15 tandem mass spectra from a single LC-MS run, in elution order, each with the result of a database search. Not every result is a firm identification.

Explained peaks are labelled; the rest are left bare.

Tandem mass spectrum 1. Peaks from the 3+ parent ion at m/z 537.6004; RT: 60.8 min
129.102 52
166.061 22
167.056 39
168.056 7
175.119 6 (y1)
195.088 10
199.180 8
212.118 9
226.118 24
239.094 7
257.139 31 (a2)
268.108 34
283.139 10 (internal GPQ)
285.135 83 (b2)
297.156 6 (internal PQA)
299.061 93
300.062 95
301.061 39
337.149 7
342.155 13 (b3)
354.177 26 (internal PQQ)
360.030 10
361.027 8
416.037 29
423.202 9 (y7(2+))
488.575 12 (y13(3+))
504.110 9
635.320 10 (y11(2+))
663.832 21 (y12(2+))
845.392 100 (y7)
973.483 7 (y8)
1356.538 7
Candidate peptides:
  FHGPQAKPQQEMGR | 0.90
Elemental formula: C69H107N23O20S; Precursor error: +0.6 ppm; Backbone bonds with an ion: 6 of 13; Protein: Rab GDP dissociation inhibitor (gdi-1, Q2V4S2); Residues: 56-69; Organism: Caenorhabditis elegans

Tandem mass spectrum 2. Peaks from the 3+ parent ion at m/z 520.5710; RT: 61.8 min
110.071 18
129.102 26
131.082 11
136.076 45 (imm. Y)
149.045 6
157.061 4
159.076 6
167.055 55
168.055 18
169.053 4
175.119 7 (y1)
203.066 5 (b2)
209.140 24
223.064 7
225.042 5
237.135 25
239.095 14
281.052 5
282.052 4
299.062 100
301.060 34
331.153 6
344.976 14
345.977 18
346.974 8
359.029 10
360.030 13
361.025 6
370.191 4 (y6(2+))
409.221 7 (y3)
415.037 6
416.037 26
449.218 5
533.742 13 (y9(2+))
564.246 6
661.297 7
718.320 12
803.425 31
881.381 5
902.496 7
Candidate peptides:
  SDYKPDDSDKSFR | 0.90
Elemental formula: C66H98N18O26; Precursor error: +0.8 ppm; Backbone bonds with an ion: 5 of 12; Protein: Probable glutamine--tRNA ligase (qars-1, O62431); Residues: 625-637; Organism: Caenorhabditis elegans

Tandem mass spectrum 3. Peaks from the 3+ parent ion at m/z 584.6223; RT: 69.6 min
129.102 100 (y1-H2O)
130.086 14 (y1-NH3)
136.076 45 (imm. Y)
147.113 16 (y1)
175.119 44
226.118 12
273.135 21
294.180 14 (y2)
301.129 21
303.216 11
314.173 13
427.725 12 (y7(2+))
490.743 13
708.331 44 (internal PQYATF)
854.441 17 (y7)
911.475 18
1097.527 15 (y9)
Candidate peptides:
  KQNFHENPQYATFK | 0.90
Elemental formula: C80H114N22O23; Precursor error: +1.3 ppm; Backbone bonds with an ion: 4 of 13; Protein: Protein transport protein SEC23 (sec-23, Q9U2Z1); Residues: 727-740; Organism: Caenorhabditis elegans

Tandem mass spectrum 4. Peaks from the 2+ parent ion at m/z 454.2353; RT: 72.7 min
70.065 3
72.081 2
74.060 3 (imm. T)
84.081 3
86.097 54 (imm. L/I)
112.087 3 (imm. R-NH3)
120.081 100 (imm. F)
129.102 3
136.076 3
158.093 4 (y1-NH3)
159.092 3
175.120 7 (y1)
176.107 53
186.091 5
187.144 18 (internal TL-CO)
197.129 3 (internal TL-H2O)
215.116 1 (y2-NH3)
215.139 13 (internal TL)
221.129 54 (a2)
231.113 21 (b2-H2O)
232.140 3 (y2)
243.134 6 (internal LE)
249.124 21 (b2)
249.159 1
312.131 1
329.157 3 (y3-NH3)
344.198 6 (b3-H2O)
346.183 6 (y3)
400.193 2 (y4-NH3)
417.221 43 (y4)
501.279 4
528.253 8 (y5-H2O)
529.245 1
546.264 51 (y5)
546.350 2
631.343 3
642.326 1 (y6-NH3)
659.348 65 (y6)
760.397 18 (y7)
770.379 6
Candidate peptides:
  FTLEANGR | 0.99
Elemental formula: C39H62N12O13; Precursor error: +0.1 ppm; Backbone bonds with an ion: 7 of 7; Protein: Methylcrotonoyl-CoA carboxylase subunit alpha, mitochondrial (mccc-1, O45430); Residues: 554-561; Organism: Caenorhabditis elegans

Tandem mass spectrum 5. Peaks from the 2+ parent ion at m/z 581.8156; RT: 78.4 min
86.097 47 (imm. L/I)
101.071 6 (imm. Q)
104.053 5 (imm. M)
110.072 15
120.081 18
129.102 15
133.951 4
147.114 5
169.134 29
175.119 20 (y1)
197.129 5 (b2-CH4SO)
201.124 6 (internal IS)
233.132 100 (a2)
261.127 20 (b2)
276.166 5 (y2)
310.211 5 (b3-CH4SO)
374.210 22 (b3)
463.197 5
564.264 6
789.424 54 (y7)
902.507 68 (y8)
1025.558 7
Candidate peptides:
  M(+15.99)IISNQAITR | 0.90
Elemental formula: C48H87N15O16S; Precursor error: -0.8 ppm; Backbone bonds with an ion: 4 of 9; Protein: Glutamate decarboxylase 1 (unc-25, G5EDB7); Residues: 481-490; Organism: Caenorhabditis elegans

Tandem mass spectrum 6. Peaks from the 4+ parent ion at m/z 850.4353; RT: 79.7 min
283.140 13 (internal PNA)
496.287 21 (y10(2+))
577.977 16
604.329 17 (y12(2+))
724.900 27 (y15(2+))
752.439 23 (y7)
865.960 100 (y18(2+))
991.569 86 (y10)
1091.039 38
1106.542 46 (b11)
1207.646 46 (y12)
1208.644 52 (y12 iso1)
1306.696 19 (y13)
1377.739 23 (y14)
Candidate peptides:
  GLKPSYQSSTGISSSSTPNAAAVSEPAAPRPSAPK | 0.60
  something else | 0.40

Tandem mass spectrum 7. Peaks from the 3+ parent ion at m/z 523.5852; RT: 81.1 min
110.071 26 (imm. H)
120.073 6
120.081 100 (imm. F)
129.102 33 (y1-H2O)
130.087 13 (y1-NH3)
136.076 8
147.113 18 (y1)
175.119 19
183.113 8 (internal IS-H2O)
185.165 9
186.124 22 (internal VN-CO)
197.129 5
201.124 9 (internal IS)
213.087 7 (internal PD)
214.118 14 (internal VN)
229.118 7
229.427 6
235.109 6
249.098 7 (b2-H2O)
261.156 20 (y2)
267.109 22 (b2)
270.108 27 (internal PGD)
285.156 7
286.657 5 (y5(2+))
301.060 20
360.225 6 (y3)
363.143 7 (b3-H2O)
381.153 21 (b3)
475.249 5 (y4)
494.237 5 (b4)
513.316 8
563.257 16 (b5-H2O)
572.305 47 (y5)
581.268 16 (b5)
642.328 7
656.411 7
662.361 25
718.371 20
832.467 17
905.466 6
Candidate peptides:
  EHNISPGDFPDVNK | 0.99
Elemental formula: C68H101N19O24; Precursor error: +4.5 ppm; Backbone bonds with an ion: 9 of 13

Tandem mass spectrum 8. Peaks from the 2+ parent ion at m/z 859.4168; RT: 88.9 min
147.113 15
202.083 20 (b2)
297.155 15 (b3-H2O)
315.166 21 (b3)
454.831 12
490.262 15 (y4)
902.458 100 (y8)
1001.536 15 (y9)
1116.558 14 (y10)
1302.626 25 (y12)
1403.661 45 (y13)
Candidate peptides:
  NSITGEDVPLSDTVDR | 0.90
Elemental formula: C70H116N20O30; Precursor error: +1.4 ppm; Backbone bonds with an ion: 7 of 15

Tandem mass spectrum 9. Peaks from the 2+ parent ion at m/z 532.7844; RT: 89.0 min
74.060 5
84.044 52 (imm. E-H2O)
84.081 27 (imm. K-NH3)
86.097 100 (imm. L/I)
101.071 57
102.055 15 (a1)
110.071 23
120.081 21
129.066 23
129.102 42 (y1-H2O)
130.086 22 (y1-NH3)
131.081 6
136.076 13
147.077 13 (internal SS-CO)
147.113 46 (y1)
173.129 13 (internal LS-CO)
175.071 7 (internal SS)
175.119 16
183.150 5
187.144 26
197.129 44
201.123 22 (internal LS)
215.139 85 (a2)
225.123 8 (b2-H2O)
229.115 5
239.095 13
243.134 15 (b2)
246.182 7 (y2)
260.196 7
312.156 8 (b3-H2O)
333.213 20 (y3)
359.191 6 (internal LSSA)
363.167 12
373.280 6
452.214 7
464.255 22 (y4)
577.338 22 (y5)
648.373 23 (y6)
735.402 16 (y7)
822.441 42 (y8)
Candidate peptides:
  ELSSALMSVK | 0.99
Elemental formula: C45H81N11O16S; Precursor error: -3.8 ppm; Backbone bonds with an ion: 8 of 9; Protein: Suppressor/enhancer of lin-12 protein 9 (sel-9, O17528); Residues: 138-147; Organism: Caenorhabditis elegans

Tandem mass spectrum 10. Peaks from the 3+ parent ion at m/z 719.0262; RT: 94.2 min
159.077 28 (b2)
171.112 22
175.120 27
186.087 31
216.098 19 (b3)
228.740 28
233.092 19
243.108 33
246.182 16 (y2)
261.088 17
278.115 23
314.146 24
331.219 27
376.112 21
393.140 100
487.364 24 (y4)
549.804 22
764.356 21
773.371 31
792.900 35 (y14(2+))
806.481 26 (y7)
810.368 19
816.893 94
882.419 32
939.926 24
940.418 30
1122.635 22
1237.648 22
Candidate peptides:
  SAGGQAVANYDSVEFGDKIVK | 0.90
Elemental formula: C94H147N25O33; Precursor error: -1.2 ppm; Backbone bonds with an ion: 6 of 20; Protein: SCP2 domain-containing protein (dhs-28, Q21481); Residues: 62-82; Organism: Caenorhabditis elegans

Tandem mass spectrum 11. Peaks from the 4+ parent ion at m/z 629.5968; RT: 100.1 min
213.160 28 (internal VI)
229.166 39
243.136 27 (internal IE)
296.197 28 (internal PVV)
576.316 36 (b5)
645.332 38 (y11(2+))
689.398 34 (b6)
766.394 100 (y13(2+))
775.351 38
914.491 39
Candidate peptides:
  LPEHVIPVVIEESEKKDEPSLK | 0.60
  something else | 0.40

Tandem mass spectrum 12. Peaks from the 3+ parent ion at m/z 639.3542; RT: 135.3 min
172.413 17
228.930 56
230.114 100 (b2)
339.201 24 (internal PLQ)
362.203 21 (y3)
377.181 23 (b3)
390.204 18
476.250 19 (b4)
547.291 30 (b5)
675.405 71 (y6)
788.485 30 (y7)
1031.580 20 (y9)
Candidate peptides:
  TQFVAPLQNEISLLTNK | 0.99
Elemental formula: C86H142N22O27; Precursor error: -0.4 ppm; Backbone bonds with an ion: 8 of 16; Protein: AIP3 domain-containing protein (C14F11.4, B3WFT8); Residues: 123-139; Organism: Caenorhabditis elegans

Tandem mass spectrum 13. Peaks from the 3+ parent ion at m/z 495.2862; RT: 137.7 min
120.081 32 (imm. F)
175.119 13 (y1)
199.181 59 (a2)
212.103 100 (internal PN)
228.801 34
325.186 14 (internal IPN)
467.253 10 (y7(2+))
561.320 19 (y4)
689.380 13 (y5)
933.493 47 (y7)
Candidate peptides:
  LIPNIPFQC(+57.02)LLR | 0.90
Elemental formula: C69H114N18O16S; Precursor error: -0.9 ppm; Backbone bonds with an ion: 4 of 11; Protein: Pyruvate carboxylase 1 (pyc-1, O17732); Residues: 629-640; Organism: Caenorhabditis elegans

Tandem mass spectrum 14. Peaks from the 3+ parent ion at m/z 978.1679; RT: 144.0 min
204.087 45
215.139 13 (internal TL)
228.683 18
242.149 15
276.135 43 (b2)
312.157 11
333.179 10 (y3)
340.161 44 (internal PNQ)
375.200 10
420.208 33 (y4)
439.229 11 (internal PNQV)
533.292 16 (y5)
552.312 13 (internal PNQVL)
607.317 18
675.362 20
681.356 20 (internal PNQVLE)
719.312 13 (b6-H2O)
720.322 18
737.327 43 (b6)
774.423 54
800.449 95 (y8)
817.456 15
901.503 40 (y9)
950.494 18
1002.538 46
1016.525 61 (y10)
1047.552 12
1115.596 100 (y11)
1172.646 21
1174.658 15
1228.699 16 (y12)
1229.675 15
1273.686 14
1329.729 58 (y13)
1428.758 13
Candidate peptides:
  FQC(+57.02)STLPNQVLESVTIVDTPGILSGEK | 0.90
Elemental formula: C128H210N32O44S; Precursor error: -2.7 ppm; Backbone bonds with an ion: 11 of 26

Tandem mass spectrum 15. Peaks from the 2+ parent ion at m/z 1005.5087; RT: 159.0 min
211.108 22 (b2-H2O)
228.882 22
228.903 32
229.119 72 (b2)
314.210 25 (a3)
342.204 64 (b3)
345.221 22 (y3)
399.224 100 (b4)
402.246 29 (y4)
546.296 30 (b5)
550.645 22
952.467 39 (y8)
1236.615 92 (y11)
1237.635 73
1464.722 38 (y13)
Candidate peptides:
  (+42.01)-SVLGFDIGNLNC(+57.02)YIGVAR | 0.90
Elemental formula: C89H140N24O27S; Precursor error: -0.6 ppm; Backbone bonds with an ion: 8 of 17; Protein: Heat shock protein 110 (hsp-110, Q05036); Residues: 2-19; Organism: Caenorhabditis elegans

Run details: The sample is from Caenorhabditis elegans. Young adult worms sonicated in PTS buffer; biotinylated proteins enriched on streptavidin agarose; reduced, alkylated, trypsin digested, detergent removed, C18 desalted. The sample: material: whole animals, neuronal proteins labelled by TurboID; genotype: pan-neuronal pkc-1(A160E) gain of function; pan-neuronal TurboID; time: young adult; extract: streptavidin-enriched proteins, total peptides. The proteins were cleaved with trypsin. MS2 spectra: HCD, acquired on Q Exactive HF.